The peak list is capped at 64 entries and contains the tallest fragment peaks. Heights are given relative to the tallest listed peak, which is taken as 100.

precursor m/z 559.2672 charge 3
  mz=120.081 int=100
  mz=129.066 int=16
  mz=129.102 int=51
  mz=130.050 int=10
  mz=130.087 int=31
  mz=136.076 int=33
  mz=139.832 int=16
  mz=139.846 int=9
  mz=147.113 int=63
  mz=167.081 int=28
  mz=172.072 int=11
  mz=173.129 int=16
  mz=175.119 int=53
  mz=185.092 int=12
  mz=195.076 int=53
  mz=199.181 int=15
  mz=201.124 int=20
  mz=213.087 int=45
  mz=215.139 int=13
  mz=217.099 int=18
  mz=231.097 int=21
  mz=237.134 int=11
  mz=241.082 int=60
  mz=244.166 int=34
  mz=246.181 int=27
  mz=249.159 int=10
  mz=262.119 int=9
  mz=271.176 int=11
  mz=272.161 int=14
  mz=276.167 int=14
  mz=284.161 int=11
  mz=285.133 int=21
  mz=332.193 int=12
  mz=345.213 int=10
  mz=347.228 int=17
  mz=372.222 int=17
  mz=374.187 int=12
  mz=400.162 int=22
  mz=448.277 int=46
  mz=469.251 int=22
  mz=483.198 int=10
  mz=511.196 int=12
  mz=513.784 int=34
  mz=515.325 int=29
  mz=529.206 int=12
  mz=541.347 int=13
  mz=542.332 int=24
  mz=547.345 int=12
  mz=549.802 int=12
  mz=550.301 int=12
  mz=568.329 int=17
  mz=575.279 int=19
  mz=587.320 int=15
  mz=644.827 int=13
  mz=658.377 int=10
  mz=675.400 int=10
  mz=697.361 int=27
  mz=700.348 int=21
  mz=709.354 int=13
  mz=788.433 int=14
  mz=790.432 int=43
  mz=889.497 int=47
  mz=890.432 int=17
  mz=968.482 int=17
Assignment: EEEDFHVDQVTTVK [confident]
Chemical formula: C72H110N18O28
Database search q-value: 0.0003
Protein match: Alpha-1-antitrypsin (SERPINA1, P01009)
Organism: Homo sapiens
Peptide ends: one end was not made by the enzyme
Residues whose order the peaks leave open: none
Fragment annotation:
  mz=120.081 int=100 = Imm-F
  mz=129.066 int=16 = ?
  mz=129.102 int=51 = y1-H2O
  mz=130.050 int=10 = ?
  mz=130.087 int=31 = y1-NH3
  mz=136.076 int=33 = ?
  mz=139.832 int=16 = ?
  mz=139.846 int=9 = ?
  mz=147.113 int=63 = y1
  mz=167.081 int=28 = ?
  mz=172.072 int=11 = ?
  mz=173.129 int=16 = ?
  mz=175.119 int=53 = ?
  mz=185.092 int=12 = ?
  mz=195.076 int=53 = ?
  mz=199.181 int=15 = ?
  mz=201.124 int=20 = ?
  mz=213.087 int=45 = ?
  mz=215.139 int=13 = ?
  mz=217.099 int=18 = ?
  mz=231.097 int=21 = a2
  mz=237.134 int=11 = ?
  mz=241.082 int=60 = b2-H2O
  mz=244.166 int=34 = ?
  mz=246.181 int=27 = y2
  mz=249.159 int=10 = ?
  mz=262.119 int=9 = ?
  mz=271.176 int=11 = ?
  mz=272.161 int=14 = ?
  mz=276.167 int=14 = ?
  mz=284.161 int=11 = ?
  mz=285.133 int=21 = ?
  mz=332.193 int=12 = ?
  mz=345.213 int=10 = ?
  mz=347.228 int=17 = y3
  mz=372.222 int=17 = ?
  mz=374.187 int=12 = ?
  mz=400.162 int=22 = int(DFH)
  mz=448.277 int=46 = y4
  mz=469.251 int=22 = ?
  mz=483.198 int=10 = ?
  mz=511.196 int=12 = ?
  mz=513.784 int=34 = y9 2+
  mz=515.325 int=29 = ?
  mz=529.206 int=12 = int(EDFH)
  mz=541.347 int=13 = ?
  mz=542.332 int=24 = ?
  mz=547.345 int=12 = y5
  mz=549.802 int=12 = ?
  mz=550.301 int=12 = ?
  mz=568.329 int=17 = ?
  mz=575.279 int=19 = ?
  mz=587.320 int=15 = y10 2+
  mz=644.827 int=13 = y11 2+
  mz=658.377 int=10 = y6-NH3
  mz=675.400 int=10 = y6
  mz=697.361 int=27 = ?
  mz=700.348 int=21 = y12-H2O 2+
  mz=709.354 int=13 = y12 2+
  mz=788.433 int=14 = ?
  mz=790.432 int=43 = y7
  mz=889.497 int=47 = y8
  mz=890.432 int=17 = ?
  mz=968.482 int=17 = ?

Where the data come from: Organism: Homo sapiens. Serum diluted in 8 M urea, reduced (DTT), alkylated (IAA), trypsin digested, SepPak desalted; 500 ng on EASY-nLC 1200 with 40 cm C18 column, Q Exactive HF, data-dependent top-15 HCD. The sample: material: serum; clinical group: HLA-conferred type 1 diabetes risk; time: time of delivery. Digestion was done with trypsin. Measured on Q Exactive HF (HCD).